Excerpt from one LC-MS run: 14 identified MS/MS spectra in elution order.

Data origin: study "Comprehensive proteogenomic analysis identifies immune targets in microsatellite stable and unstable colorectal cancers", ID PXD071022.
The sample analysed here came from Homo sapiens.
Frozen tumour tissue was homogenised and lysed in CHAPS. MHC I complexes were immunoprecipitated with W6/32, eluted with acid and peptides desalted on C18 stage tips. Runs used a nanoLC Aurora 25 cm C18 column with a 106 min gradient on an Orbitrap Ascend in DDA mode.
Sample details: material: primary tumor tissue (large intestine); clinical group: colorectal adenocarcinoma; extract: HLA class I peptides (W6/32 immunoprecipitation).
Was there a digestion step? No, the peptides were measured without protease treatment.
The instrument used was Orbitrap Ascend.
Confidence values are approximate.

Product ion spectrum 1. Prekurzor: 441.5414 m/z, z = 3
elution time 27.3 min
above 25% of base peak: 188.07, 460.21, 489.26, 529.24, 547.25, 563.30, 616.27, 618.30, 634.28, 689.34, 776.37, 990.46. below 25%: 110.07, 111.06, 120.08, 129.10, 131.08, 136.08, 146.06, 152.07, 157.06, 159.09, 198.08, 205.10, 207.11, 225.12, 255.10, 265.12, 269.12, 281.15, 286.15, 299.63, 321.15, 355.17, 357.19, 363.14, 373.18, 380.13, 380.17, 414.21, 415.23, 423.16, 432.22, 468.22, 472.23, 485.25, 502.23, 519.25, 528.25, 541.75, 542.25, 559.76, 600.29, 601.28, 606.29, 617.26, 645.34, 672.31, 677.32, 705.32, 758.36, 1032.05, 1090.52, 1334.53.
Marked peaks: 205.10: y1, 489.26: y3, 618.30: y4, 689.34: y5, 776.37: y6, 286.15: b2, 373.18: b3, 460.21: b4, 547.25: b5, 634.28: b6, 990.46: b9, 559.76: b10^2+, 472.23: y3-NH3, 600.29: y4-H2O, 601.28: y4-NH3, 672.31: y5-NH3, 758.36: y6-H2O, 269.12: b2-NH3, 355.17: b3-H2O, 529.24: b5-H2O, 265.12: b5-H2O^2+, 616.27: b6-H2O, 432.22: a4, 519.25: a5, 606.29: a6, 357.19: int AER, 414.21: int ERQ, 485.25: int AERQ, 159.09: Imm-W
Best candidate: RESSSSAERQW
P(correct): 99%
Modified residues: none; Protein's organism: Homo sapiens

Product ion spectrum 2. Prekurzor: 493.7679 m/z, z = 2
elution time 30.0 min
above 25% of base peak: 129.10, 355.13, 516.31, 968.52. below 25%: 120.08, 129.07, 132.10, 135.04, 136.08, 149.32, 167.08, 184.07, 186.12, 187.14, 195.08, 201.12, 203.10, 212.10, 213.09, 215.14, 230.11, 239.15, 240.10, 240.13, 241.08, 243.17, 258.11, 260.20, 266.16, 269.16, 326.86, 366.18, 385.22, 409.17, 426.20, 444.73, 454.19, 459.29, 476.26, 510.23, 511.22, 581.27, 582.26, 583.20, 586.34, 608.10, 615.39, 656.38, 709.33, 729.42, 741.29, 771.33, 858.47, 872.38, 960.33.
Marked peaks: 132.10: y1, 260.20: y2, 459.29: y4, 516.31: y5, 615.39: y6, 729.42: y7, 858.47: y8, 258.11: b2, 243.17: y2-NH3, 240.10: b2-H2O, 241.08: b2-NH3, 355.13: b3-NH3, 454.19: b4-NH3, 510.23: b5-H2O, 511.22: b5-NH3, 581.27: b6-H2O, 582.26: b6-NH3, 709.33: b7-H2O, 230.11: a2, 129.07: int GA, 385.22: int GAQK
Best candidate: QENVGAQKI
P(correct): 99%
Modified residues: none; Protein's organism: Homo sapiens

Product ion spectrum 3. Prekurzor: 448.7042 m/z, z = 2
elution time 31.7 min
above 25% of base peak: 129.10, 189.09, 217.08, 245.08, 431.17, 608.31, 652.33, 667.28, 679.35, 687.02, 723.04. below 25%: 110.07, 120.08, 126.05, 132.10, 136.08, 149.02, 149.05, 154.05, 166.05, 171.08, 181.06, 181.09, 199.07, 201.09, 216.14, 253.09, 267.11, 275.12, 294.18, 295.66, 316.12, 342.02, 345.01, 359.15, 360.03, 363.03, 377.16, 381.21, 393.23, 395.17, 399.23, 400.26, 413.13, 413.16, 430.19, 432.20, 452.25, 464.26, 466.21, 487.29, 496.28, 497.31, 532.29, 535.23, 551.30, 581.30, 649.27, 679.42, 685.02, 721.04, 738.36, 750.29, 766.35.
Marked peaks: 294.18: y2, 381.21: y3, 452.25: y4, 581.30: y5, 652.33: y6, 245.08: b2, 316.12: b3, 217.08: a2, 120.08: Imm-F
Best candidate: DEAEASKF
P(correct): 99%
Modified residues: none; Protein's organism: Homo sapiens
Likely also present: HEQASNVL [z=2] - 132.10: y1, 267.11: b2, 395.17: b3, 466.21: b4, 667.28: b6, 766.35: b7

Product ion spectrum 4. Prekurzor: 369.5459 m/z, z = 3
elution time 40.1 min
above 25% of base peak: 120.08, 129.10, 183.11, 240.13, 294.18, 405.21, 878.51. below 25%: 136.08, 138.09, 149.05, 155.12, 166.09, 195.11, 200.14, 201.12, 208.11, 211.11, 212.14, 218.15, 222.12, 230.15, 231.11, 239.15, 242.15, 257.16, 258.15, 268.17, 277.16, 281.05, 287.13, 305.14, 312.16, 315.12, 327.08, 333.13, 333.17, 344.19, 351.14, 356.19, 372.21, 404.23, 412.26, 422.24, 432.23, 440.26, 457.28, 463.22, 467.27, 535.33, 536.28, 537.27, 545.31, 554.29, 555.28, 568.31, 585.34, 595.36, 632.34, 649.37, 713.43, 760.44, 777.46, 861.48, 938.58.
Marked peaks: 166.09: y1, 294.18: y2, 422.24: y3, 535.33: y4, 268.17: y4^2+, 649.37: y5, 777.46: y6, 878.51: y7, 277.16: y2-NH3, 404.23: y3-H2O, 405.21: y3-NH3, 632.34: y5-NH3, 760.44: y6-NH3, 861.48: y7-NH3, 211.11: b2-H2O, 312.16: b3-H2O, 554.29: b5-H2O, 555.28: b5-NH3, 201.12: a2, 344.19: int TKN, 356.19: int NLQ, 120.08: Imm-F
Best candidate: EVTKNLQKF
P(correct): 99%
Modified residues: none; Protein's organism: Homo sapiens

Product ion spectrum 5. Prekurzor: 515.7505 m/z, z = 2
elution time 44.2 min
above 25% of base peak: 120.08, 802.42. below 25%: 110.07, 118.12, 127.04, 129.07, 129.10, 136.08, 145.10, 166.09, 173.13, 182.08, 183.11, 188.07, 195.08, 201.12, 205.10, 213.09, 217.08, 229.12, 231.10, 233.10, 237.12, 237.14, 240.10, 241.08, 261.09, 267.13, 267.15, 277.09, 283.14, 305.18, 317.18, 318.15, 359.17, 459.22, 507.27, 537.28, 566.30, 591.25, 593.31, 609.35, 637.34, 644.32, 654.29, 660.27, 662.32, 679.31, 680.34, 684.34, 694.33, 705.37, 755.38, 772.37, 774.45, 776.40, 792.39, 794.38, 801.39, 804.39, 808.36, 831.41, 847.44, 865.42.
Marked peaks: 166.09: y1, 237.12: y2, 237.14: b2, 593.31: b5, 680.34: b6, 794.38: b7, 865.42: b8, 662.32: b6-H2O, 110.07: Imm-H, 120.08: Imm-F
Best candidate: HVIENSNAF
P(correct): 98%
Modified residues: none; Protein's organism: Homo sapiens

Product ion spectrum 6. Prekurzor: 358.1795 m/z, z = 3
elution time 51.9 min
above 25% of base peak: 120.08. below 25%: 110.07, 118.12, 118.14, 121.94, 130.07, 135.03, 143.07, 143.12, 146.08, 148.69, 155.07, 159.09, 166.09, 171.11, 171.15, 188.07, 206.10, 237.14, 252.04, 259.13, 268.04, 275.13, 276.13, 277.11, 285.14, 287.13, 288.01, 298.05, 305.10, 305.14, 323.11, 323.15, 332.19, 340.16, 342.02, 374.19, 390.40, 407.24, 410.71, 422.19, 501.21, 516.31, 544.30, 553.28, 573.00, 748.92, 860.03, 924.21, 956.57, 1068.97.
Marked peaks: 166.09: y1, 171.11: b2, 407.24: b4, 544.30: b5, 410.71: b7^2+, 143.12: a2, 516.31: a5, 237.14: int VH, 275.13: int HH, 285.14: int HF, 374.19: int VHH, 422.19: int HHF, 501.21: int HFES, 110.07: Imm-H, 120.08: Imm-F
Best candidate: AVVHHFESF
P(correct): 98%
Modified residues: none; Protein's organism: Homo sapiens

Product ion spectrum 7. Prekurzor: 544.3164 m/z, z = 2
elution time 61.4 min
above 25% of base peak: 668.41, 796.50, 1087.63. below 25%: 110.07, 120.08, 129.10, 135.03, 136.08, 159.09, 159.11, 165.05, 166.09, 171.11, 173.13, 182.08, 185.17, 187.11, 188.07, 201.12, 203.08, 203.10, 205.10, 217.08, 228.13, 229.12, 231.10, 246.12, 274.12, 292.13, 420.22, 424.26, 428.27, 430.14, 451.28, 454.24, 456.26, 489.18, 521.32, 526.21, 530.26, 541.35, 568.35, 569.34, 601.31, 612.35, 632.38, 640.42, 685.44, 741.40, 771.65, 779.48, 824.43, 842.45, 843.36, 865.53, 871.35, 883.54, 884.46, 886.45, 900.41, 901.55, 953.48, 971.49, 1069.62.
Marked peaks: 205.10: y1, 292.13: y2, 420.22: y3, 632.38: y5, 456.26: b4, 569.34: b5, 668.41: b6, 796.50: b7, 883.54: b8, 274.12: y2-H2O, 779.48: b7-NH3, 865.53: b8-H2O, 541.35: a5, 640.42: a6, 1087.63: precursor, 159.09: Imm-W
Best candidate: RAVELVKSW
P(correct): 99%
Modified residues: none; Protein's organism: Homo sapiens

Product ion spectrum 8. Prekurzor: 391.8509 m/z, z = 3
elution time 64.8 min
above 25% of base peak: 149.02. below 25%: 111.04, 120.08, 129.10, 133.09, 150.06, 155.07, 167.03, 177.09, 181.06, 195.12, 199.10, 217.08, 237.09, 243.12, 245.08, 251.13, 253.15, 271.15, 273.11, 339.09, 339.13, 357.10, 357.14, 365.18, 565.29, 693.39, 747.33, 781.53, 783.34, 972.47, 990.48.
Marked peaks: 150.06: y1, 237.09: y2, 365.18: y3, 245.08: b2, 217.08: a2, 120.08: Imm-F
Best candidate: DENRFFKSM
P(correct): 90%
Modified residues: none; Protein's organism: Homo sapiens

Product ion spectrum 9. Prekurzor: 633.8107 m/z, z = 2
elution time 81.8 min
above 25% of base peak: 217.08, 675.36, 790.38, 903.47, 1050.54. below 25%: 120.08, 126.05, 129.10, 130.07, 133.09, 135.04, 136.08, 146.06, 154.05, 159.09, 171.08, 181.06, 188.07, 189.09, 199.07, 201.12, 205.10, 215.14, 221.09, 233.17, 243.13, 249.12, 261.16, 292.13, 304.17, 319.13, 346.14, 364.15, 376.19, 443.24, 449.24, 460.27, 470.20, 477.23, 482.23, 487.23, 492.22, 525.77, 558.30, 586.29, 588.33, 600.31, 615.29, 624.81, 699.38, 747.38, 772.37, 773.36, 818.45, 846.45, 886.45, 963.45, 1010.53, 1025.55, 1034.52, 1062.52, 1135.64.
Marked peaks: 205.10: y1, 304.17: y2, 460.27: y3, 588.33: y4, 675.36: y5, 790.38: y6, 903.47: y7, 1050.54: y8, 525.77: y8^2+, 217.08: b2, 364.15: b3, 477.23: b4, 963.45: b8, 482.23: b8^2+, 1062.52: b9, 443.24: y3-NH3, 772.37: y6-H2O, 773.36: y6-NH3, 886.45: y7-NH3, 199.07: b2-H2O, 346.14: b3-H2O, 189.09: a2, 449.24: a4, 1034.52: a9, 624.81: precursor-H2O^2+, 233.17: int FI-CO, 261.16: int FI, 376.19: int FID, 487.23: int DSQR, 120.08: Imm-F, 159.09: Imm-W
Best candidate: SEFIDSQRVW
P(correct): 99%
Modified residues: none; Protein's organism: Homo sapiens

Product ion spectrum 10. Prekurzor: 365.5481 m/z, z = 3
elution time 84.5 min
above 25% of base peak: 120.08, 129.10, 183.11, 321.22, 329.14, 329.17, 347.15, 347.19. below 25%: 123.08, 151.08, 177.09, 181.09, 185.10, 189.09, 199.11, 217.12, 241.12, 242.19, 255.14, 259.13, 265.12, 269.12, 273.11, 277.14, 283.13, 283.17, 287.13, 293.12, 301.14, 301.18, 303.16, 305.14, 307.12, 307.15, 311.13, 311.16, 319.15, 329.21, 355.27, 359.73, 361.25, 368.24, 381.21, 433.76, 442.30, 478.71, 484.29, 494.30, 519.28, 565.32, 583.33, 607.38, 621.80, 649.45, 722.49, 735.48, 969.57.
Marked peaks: 381.21: y3, 494.30: y4, 607.38: y5, 735.48: y6, 368.24: y6^2+, 433.76: y7^2+, 359.73: y6-NH3^2+, 583.33: b5-H2O, 120.08: Imm-F
Best candidate: EVMKLLKSF
P(correct): 90%
Modified residues: none

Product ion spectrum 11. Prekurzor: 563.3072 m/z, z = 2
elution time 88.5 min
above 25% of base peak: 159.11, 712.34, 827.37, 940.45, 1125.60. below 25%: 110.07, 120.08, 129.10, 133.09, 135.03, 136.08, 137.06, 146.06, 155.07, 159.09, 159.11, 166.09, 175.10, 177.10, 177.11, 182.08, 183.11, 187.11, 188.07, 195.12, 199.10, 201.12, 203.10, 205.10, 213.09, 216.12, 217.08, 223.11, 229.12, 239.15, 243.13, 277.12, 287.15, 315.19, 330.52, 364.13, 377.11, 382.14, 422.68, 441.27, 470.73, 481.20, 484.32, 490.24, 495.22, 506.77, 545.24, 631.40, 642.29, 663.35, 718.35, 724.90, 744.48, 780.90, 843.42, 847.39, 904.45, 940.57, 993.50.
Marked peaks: 484.32: y4, 631.40: y5, 744.48: y6, 441.27: y7^2+, 382.14: b3, 495.22: b4, 642.29: b5, 364.13: b3-H2O, 217.08: a2, 110.07: Imm-H, 120.08: Imm-F
Best candidate: DEHLFPVRI
P(correct): 98%
Modified residues: none; Protein's organism: Homo sapiens
Likely also present: SVIDGRFEGF [z=2] - 166.09: y1, 187.11: b2, 223.11: y2, 712.34: y6, 827.37: y7, 904.45: b8, 940.45: y8

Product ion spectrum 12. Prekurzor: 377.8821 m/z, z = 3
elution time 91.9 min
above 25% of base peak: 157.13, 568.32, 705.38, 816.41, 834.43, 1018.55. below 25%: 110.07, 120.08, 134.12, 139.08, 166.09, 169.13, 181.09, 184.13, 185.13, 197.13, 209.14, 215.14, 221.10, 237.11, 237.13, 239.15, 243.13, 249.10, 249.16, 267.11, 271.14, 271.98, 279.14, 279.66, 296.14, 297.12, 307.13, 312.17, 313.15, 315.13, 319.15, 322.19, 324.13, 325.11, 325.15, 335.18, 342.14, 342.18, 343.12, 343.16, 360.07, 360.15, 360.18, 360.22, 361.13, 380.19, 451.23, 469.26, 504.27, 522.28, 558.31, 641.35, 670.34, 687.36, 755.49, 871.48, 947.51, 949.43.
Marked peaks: 166.09: y1, 313.15: y2, 469.26: y3, 568.32: y4, 705.38: y5, 834.43: y6, 947.51: y7, 1018.55: y8, 185.13: b2, 816.41: y6-H2O, 157.13: a2, 209.14: int HV-CO, 215.14: int IE-CO, 237.13: int HV, 243.13: int IE, 249.10: int EH-H2O, 267.11: int EH, 380.19: int IEH, 451.23: int AIEH, 522.28: int EHVR, 110.07: Imm-H, 120.08: Imm-F
Best candidate: LAIEHVRFF
P(correct): 99%
Modified residues: none; Protein's organism: Homo sapiens

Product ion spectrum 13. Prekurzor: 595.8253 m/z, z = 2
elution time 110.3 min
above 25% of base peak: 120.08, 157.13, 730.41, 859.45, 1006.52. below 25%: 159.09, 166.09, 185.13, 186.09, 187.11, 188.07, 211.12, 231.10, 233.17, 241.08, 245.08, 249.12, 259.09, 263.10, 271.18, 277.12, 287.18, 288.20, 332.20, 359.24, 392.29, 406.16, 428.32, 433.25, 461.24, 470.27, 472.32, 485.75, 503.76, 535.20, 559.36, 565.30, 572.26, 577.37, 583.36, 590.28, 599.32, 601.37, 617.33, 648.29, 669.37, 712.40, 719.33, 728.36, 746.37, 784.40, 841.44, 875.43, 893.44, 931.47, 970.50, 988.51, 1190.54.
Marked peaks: 288.20: y2, 359.24: y3, 472.32: y4, 601.37: y5, 730.41: y6, 859.45: y7, 1006.52: y8, 503.76: y8^2+, 185.13: b2, 332.20: b3, 461.24: b4, 590.28: b5, 719.33: b6, 271.18: y2-NH3, 583.36: y5-H2O, 712.40: y6-H2O, 841.44: y7-H2O, 988.51: y8-H2O, 157.13: a2, 433.25: a4, 231.10: int EE-CO, 241.08: int EE-H2O, 249.12: int FE-CO, 259.09: int EE, 277.12: int FE, 406.16: int FEE, 470.27: int ELAR, 535.20: int FEEE, 120.08: Imm-F
Best candidate: ALFEEELARL
P(correct): 99%
Modified residues: none; Protein's organism: Homo sapiens

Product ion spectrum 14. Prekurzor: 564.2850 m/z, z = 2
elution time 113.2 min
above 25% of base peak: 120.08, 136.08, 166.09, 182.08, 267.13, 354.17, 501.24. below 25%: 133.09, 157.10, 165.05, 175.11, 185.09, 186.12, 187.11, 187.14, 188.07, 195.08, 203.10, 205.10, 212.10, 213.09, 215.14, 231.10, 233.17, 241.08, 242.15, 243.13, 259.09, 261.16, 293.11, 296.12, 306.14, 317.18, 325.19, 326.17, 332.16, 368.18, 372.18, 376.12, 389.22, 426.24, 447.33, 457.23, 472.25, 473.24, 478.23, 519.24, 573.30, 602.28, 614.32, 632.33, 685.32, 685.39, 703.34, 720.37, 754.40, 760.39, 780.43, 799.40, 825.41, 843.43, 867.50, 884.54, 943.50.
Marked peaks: 166.09: y1, 267.13: y2, 368.18: y3, 259.09: b2, 372.18: b3, 519.24: b4, 632.33: b5, 760.39: b6, 478.23: y4-H2O, 241.08: b2-H2O, 354.17: b3-H2O, 501.24: b4-H2O, 614.32: b5-H2O, 843.43: b7-H2O, 231.10: a2, 175.11: int TT-CO, 185.09: int TT-H2O, 203.10: int TT, 215.14: int EL-CO, 233.17: int LF-CO, 242.15: int LQ, 243.13: int EL, 261.16: int LF, 389.22: int FLQ, 120.08: Imm-F
Best candidate: EELFLQTTF
P(correct): 99%
Modified residues: none; Protein's organism: Homo sapiens